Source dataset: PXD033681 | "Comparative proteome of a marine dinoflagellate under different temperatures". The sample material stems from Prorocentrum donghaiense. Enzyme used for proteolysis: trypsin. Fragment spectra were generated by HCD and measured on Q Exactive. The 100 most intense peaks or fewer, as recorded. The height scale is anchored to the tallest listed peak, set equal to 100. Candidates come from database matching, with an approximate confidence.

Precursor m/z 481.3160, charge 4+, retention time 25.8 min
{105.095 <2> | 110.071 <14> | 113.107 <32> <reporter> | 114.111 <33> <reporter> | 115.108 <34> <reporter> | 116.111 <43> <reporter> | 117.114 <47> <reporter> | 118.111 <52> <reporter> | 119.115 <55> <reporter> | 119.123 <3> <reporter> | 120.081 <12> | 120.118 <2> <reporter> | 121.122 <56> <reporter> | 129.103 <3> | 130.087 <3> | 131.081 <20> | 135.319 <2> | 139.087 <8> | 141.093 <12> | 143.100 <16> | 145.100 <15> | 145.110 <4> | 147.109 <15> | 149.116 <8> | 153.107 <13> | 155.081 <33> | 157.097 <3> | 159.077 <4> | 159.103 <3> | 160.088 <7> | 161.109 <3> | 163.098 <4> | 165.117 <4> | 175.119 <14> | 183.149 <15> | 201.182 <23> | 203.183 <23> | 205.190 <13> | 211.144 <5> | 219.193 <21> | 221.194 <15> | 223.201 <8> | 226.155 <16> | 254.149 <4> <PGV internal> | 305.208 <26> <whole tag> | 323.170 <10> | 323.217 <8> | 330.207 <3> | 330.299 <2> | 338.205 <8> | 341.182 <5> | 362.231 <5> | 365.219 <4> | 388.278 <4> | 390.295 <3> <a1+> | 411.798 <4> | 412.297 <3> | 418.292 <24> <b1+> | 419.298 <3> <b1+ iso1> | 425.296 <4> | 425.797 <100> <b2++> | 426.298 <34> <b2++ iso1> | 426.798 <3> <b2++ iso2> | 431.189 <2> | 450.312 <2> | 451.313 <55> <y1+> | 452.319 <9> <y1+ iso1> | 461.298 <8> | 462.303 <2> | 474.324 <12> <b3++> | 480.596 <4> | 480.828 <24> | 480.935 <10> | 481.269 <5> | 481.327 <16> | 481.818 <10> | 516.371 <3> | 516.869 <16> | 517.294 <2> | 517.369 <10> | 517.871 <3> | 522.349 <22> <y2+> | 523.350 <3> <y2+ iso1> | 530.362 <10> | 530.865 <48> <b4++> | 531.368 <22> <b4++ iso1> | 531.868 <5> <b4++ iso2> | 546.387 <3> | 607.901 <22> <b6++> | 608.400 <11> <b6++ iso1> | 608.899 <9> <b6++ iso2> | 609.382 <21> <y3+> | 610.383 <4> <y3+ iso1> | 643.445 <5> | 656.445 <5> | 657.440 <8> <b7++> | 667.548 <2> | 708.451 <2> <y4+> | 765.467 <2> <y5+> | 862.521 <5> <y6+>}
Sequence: [iTRAQ8plex]-IK[iTRAQ8plex]PLPGVSAK[iTRAQ8plex]
Reliability: 0.99
Mods: an iTRAQ 8-plex tag on the N-terminus, an iTRAQ 8-plex tag on K2 and an iTRAQ 8-plex tag on K10
Molecular formula: C68[13C]21H156N21[15N]3O21
Monoisotopic mass: 1921.2492 Da
Matched intensity: 59%
Cleavages seen: 9 of 9
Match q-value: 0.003
Specificity: one end was not made by the enzyme
Residues whose order the peaks leave open: none